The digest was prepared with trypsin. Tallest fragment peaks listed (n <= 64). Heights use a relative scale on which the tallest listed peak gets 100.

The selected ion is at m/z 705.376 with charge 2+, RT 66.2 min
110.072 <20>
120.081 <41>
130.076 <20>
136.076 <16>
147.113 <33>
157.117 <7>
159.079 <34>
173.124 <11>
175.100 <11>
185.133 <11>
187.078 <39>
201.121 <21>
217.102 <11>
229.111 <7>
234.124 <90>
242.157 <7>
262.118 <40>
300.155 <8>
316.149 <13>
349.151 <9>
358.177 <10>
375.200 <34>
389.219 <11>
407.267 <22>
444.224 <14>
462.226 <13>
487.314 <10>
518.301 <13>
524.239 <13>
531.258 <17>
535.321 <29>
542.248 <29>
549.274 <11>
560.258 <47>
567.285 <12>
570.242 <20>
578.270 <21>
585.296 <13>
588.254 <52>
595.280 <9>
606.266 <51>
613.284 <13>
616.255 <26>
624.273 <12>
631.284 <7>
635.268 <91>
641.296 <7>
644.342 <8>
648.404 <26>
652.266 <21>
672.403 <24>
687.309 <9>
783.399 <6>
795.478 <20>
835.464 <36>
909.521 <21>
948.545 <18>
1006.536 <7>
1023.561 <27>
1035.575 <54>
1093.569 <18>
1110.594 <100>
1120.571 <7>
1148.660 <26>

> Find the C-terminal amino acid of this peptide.
The residue is lysine (K).

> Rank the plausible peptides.
DAISNNFIQFLK
Est. probability: 99%

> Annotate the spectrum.
1110.594 -> y9 | 120.081 -> F immonium | 375.200 -> int(NFI) | 159.079 -> a2 | 147.113 -> y1 | 535.321 -> y4 | 1023.561 -> y8 | 648.404 -> y5 | 407.267 -> y3 | 909.521 -> y7 | 795.478 -> y6 | 1093.569 -> y9-17 | 518.301 -> y4-17 | 389.219 -> int(FIQ) | 300.155 -> b3 | 1006.536 -> y8-17

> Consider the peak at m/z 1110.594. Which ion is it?
The ion y9 gives the peak at m/z 1110.594; it corresponds to the last 9 residues (SNNFIQFLK), charge 1+.

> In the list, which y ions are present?
y1, y3, y4, y5, y6, y7, y8 and y9.

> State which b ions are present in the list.
b3.

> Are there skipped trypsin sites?
None present.